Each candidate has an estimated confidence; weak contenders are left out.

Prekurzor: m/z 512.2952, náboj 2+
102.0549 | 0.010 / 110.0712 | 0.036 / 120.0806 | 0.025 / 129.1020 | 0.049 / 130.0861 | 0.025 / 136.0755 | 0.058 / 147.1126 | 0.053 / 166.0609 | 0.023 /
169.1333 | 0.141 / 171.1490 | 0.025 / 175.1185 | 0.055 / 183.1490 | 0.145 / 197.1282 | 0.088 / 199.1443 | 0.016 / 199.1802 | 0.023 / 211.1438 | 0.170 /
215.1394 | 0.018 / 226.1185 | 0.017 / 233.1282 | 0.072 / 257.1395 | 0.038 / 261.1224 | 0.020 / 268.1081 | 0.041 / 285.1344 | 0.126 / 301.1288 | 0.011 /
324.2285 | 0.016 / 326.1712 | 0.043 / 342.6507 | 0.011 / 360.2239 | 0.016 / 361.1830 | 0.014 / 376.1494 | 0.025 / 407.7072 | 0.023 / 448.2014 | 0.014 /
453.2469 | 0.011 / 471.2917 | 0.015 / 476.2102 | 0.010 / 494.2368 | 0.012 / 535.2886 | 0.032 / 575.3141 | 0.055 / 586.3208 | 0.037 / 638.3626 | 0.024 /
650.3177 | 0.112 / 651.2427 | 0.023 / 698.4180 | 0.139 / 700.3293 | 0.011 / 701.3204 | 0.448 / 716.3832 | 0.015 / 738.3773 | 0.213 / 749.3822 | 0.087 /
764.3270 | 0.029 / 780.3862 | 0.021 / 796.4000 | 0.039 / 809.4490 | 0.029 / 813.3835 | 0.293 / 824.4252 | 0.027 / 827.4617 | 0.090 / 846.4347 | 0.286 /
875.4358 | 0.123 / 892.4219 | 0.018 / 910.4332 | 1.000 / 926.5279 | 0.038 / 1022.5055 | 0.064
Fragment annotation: a2 169.1333 | y6 698.4180 | y7 827.4617 | b2 197.1282 | y1 147.1126 | y1-H2O 129.1020 | b3 326.1712 | y8 926.5279 | y7-H2O 809.4490 | y1-NH3 130.0861 | y3 360.2239 | imm. E 102.0549
Possible peptides:
1. PVEPQINVK, probability 80%
Measured neutral mass: 1022.576 Da

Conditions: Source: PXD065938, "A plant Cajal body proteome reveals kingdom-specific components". Source organism: Nicotiana benthamiana. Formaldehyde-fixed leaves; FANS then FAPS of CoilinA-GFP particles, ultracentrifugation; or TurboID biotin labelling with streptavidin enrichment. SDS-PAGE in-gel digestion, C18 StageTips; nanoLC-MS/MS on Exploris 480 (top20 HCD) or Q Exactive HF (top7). Sample conditions: material: leaf nuclear fractions and isolated Cajal bodies; extract: fluorescence-activated sorted nuclei and particles, crosslink reversed; method: label-free, Orbitrap Exploris 480, top20 HCD; pooled peak list. Proteolytic enzyme: trypsin. The software merged each recognised isotope cluster into one peak at charge 1.